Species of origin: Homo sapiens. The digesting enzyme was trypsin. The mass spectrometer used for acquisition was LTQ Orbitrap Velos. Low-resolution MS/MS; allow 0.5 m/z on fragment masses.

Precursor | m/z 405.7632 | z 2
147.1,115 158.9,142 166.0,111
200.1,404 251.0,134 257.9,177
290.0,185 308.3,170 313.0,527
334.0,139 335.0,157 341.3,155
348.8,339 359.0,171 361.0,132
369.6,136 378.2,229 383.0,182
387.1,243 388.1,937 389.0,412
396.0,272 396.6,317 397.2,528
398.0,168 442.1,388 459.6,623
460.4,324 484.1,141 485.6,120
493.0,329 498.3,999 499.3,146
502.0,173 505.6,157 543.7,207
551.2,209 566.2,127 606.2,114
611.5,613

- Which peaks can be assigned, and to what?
  * 147.1 = y1 +K
* 498.3 = y4 +THL
* 611.5 = y5 +I
* 200.1 = b2 +KA
* 313.0 = b3 +I
* 551.2 = b5 +TH
* 396.6 = precursor-H2O(2+)
* 499.3 = y4 iso1

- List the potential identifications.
  KAITHLK [0.99]

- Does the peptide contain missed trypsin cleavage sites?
  Yes; the enzyme missed 1, after K1.